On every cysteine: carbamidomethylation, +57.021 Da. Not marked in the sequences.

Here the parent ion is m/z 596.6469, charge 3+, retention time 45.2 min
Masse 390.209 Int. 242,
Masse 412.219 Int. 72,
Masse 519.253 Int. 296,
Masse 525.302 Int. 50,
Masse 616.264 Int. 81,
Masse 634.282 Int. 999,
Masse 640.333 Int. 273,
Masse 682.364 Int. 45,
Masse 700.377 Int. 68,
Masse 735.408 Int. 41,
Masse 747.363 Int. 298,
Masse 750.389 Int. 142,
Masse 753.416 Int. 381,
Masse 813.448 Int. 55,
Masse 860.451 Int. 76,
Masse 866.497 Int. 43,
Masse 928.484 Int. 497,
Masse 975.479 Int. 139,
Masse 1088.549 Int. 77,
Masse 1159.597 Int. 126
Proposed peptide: [+27.9949]-FLPDKAIDLIDEAGSR
Conf.: fairly confident
Next best: none close
PTMs: formylation on the N-terminus; Formula: C79H126N20O27; Bond coverage: 9 of 15; Residues whose order the peaks leave open: F1-L2, P3-K5, A13-R16
Fragment matches: 390.209 = y4 | 519.253 = y5 | 634.282 = y6 | 747.363 = y7 | 860.451 = y8 | 975.479 = y9 | 1088.549 = y10 | 1159.597 = y11 | 750.389 = y14(2+) | 700.377 = b6 | 813.448 = b7 | 928.484 = b8 | 616.264 = y6-H2O | 682.364 = b6-H2O | 412.219 = internal PDKA | 525.302 = internal PDKAI | 640.333 = internal PDKAID

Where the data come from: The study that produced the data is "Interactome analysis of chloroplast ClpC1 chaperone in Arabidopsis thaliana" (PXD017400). Organism of origin: Arabidopsis thaliana. Conditions of this sample: material: rosette leaf, StrepTactin affinity eluate. The digesting enzyme was trypsin. Acquired on Q Exactive.